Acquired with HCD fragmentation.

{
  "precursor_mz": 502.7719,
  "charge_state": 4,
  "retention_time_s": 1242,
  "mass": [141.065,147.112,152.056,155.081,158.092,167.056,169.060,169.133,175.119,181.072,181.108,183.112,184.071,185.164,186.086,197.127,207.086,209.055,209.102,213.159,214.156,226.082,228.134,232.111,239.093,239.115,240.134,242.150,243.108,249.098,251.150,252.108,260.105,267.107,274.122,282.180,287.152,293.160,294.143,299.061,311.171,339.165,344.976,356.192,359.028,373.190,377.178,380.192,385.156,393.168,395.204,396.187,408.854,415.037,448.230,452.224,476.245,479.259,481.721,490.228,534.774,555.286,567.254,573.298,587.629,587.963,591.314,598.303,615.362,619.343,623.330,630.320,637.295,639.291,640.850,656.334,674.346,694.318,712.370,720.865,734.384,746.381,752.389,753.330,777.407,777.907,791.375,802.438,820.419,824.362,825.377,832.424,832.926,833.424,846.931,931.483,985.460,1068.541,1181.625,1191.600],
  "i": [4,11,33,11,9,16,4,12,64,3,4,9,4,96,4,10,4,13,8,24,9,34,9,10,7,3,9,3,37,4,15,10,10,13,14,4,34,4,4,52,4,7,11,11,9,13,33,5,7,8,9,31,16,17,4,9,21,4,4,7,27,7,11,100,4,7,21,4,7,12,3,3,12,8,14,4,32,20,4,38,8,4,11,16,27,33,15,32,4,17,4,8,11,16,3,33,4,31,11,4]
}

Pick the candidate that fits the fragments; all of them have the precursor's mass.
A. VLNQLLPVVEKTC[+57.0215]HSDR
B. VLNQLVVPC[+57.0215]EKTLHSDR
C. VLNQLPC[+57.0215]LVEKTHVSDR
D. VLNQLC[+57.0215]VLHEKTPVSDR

Final answer: D, VLNQLC[+57.0215]VLHEKTPVSDR. Matching b and y ions: 5 for A, 6 for B, 6 for C and 17 for D.

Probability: 0.99
Matched peaks:
- y1-NH3, 158.092
- PV-CO internal, 169.133
- y1, 175.119
- a2, 185.164
- PV internal, 197.127
- b2, 213.159
- QL-CO internal, 214.156
- LN internal, 228.134
- C[+57.0215]V-CO internal, 232.111
- HE-CO internal, 239.115
- QL internal, 242.150
- NQ internal, 243.108
- HE-H2O internal, 249.098
- LH internal, 251.150
- C[+57.0215]V internal, 260.105
- HE internal, 267.107
- LC[+57.0215] internal, 274.122
- y5²⁺, 287.152
- LNQ internal, 356.192
- LC[+57.0215]V internal, 373.190
- y3, 377.178
- LHE internal, 380.192
- HEK internal, 395.204
- y4, 476.245
- b12³⁺, 479.259
- y9²⁺, 534.774
- y5-H2O, 555.286
- y5, 573.298
- y10²⁺, 591.314
- y11²⁺, 640.850
- y6-H2O, 656.334
- y6, 674.346
- y12²⁺, 720.865
- y13²⁺, 777.407
- y13²⁺ iso1, 777.907
- y7, 802.438
- y14-H2O²⁺, 832.424
- y14-NH3²⁺, 832.926
- y14-NH3²⁺ iso1, 833.424
- y8, 931.483
- y9, 1068.541
- y10, 1181.625